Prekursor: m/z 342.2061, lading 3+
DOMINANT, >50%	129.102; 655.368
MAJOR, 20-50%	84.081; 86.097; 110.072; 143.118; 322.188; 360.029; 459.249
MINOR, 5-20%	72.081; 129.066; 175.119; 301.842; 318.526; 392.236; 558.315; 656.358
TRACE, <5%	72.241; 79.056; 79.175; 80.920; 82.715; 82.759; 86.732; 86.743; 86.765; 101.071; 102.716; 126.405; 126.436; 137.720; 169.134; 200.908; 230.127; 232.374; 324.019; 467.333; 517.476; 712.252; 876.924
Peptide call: AGLKPVHFR (99%)
Modified residues: none; Molecular formula: C48H77N15O10; Calculated monoisotopic mass: 1023.5978 Da; Mass error: -1.3 ppm; Cleavages seen: 8 of 8; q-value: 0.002; Organism: Sordaria macrospora; Peptide ends: one end was not made by the enzyme; Order not fixed by the main ion series: none
Matched peaks: 175.119: y1 | 322.188: y2 | 459.249: y3 | 230.127: y3²⁺ | 558.315: y4 | 655.368: y5 | 392.236: y6²⁺ | 318.526: y8³⁺ | 129.066: b2 | 101.071: a2 | 72.081: immonium V | 84.081: immonium K-NH3 | 86.097: immonium L/I | 110.072: immonium H

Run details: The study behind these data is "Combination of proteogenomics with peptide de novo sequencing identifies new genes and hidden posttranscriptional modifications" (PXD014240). The sample was obtained from Sordaria macrospora. Experimental condition: strain: R19027 (wild type); genotype: wild type; genome: PRJNA391581; material: mycelium; time: 7 days; medium: BMM liquid medium; method: trypsin digestion, pH 8. Digestion was done with trypsin.